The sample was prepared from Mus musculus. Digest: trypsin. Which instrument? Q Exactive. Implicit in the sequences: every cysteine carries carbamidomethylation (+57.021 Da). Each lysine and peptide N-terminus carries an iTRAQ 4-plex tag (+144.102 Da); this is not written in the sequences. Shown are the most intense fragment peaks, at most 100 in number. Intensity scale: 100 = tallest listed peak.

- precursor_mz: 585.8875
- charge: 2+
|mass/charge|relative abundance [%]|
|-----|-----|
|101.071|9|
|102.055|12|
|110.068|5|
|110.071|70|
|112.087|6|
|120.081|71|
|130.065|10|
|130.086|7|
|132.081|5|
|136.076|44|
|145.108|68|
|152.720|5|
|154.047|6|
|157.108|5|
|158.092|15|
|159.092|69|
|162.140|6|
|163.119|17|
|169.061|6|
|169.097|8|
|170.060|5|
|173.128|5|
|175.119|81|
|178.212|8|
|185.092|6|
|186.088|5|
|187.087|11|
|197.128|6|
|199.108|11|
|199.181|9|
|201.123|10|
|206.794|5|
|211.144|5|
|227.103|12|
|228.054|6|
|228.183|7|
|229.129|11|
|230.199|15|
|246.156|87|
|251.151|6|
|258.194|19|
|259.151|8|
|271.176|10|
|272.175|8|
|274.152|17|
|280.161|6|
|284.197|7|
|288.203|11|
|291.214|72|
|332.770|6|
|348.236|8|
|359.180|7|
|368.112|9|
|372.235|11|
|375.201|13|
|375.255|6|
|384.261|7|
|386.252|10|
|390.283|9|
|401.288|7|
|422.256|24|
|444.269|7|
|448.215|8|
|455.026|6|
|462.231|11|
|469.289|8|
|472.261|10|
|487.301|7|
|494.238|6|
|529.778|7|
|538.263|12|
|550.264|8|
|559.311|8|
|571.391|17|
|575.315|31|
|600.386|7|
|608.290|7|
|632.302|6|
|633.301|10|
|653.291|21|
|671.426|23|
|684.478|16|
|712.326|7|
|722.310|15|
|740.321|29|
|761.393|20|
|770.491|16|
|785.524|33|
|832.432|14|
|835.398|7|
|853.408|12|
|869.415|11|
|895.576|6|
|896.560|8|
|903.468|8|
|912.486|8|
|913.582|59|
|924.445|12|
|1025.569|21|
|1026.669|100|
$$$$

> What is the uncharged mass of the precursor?
Take the m/z, subtract 1.00728, multiply what remains by 2, and you get 1169.760 Da.

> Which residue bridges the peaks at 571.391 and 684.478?
The spacing comes out at 113.087. That corresponds to leucine or isoleucine (L/I), residue mass 113.084.

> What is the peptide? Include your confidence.
- LQTLAVLLR 99%

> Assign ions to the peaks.
175.119 [y1+], 288.203 [y2+], 401.288 [y3+], 571.391 [y5+], 684.478 [y6+], 785.524 [y7+], 913.582 [y8+], 258.194 [b1+], 386.252 [b2+], 487.301 [b3+], 600.386 [b4+], 671.426 [b5+], 770.491 [b6+], 157.108 [y1-H2O+], 158.092 [y1-NH3+], 271.176 [y2-NH3+], 384.261 [y3-NH3+], 895.576 [y8-H2O+], 896.560 [y8-NH3+], 469.289 [b3-H2O+], 230.199 [a1+], 284.197 [int. LAV], 101.071 [imm Q], 112.087 [imm R-NH3], 145.108 [tag ion]